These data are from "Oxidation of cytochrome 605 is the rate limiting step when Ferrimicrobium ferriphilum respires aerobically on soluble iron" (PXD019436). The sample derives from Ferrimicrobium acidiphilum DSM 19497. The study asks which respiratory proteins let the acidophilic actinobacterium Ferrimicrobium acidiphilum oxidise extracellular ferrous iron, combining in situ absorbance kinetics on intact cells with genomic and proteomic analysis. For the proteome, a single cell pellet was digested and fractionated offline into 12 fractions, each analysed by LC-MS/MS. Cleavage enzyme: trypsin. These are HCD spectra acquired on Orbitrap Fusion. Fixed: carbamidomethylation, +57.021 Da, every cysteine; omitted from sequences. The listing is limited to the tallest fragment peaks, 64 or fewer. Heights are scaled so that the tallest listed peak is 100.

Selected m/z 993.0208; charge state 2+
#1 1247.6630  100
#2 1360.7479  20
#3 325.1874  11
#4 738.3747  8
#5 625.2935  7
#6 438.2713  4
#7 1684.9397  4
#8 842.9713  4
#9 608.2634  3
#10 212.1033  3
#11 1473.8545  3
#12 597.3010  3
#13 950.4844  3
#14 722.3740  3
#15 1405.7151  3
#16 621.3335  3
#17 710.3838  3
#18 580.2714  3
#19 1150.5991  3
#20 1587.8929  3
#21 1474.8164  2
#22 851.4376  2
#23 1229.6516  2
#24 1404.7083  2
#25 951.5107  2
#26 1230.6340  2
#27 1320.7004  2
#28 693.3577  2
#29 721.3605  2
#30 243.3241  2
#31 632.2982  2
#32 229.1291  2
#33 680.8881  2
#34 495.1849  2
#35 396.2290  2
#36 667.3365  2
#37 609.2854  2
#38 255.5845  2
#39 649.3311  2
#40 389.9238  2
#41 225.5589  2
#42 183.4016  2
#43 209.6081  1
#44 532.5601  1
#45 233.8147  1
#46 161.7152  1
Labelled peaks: internal-PN (212.1033) | internal-PNI (325.1874) | internal-PNII (438.2713) | b6-NH3 (495.1849) | a7 (597.3010) | b7-NH3 (608.2634) | b7 (625.2935) | y12 2+ (680.8881) | a8 (710.3838) | b8-NH3 (721.3605) | y6 (722.3740) | b8 (738.3747) | y15 2+ (842.9713) | y7 (851.4376) | y8 (950.4844) | y10 (1150.5991) | y11-H2O (1229.6516) | y11-NH3 (1230.6340) | y11 (1247.6630) | b14 (1320.7004) | y12 (1360.7479) | y13 (1473.8545) | y14 (1587.8929) | y15 (1684.9397)
Top hit: GGDAPNIIPSLVEGEFLTR (confidence 99%)
Modifications: none; Molecular formula: C88H141N23O29; Theoretical neutral mass: 1984.0266 Da; Share of listed intensity explained: 83%; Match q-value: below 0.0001; Protein match: Peptidase M20 domain-containing protein 2 (abgB, A0A0D8FY09); Location: 224-242; Protein's organism: Ferrimicrobium acidiphilum; Measured neutral mass: 1984.027 Da; Order not fixed by the main ion series: G1-A4, S10-L11, E15-R19